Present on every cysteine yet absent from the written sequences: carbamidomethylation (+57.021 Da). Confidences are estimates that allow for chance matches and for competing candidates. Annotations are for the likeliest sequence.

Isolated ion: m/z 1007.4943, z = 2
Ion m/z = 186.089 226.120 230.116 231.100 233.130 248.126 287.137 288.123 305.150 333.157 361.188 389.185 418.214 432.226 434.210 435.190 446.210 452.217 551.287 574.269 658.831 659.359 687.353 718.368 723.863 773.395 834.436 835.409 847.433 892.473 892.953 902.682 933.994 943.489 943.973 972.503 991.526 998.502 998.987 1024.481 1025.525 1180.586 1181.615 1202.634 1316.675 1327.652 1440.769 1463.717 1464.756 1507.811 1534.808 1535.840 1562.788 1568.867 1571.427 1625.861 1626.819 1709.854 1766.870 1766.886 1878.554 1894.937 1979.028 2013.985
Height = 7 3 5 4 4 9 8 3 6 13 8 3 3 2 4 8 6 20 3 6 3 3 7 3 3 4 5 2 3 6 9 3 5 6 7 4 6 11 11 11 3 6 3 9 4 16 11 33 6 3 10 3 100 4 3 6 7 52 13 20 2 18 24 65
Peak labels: y2 = 248.126, y3 = 305.150, y4 = 452.217, y5 = 551.287, y9 = 1024.481, y10 = 1180.586, y11 = 1327.652, y16²⁺ = 943.489, b3 = 226.120, b4 = 389.185, b5 = 446.210, b6 = 574.269, b7 = 687.353, b8 = 834.436, b12²⁺ = 658.831, b13 = 1463.717, b14 = 1562.788, b15 = 1709.854, b16 = 1766.870, b17 = 1894.937, y2-H2O = 230.116, y2-NH3 = 231.100, y3-H2O = 287.137, y3-NH3 = 288.123, y4-H2O = 434.210, y4-NH3 = 435.190, b9-H2O = 972.503, b13-NH3²⁺ = 723.863, b14-NH3²⁺ = 773.395, a4 = 361.188, a5 = 418.214, a7 = 659.359, a14 = 1534.808, parent-H2O²⁺ = 998.502, parent-NH3²⁺ = 998.987, parent = 2013.985, GQ internal = 186.089, FGQ internal = 333.157, VFGQ internal = 432.226
Proposed peptide: AGPYGQIFRPDNFVFGQT [confident]
Modifications: none | Precursor mass error: -0.2 ppm | Explained intensity: 76% | Specificity: one end was not made by the enzyme

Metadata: The biological material was derived from Diplonema papillatum. The sample: strain: ATCC 50162; material: cells; medium: ocean salt medium with 1% horse serum and 0.04% yeast extract; time: late exponential phase. Digestion: trypsin. Spectra from LTQ Orbitrap Elite. These are deconvoluted peaks, so an ion of higher charge, the precursor included, can appear at its 1+ m/z.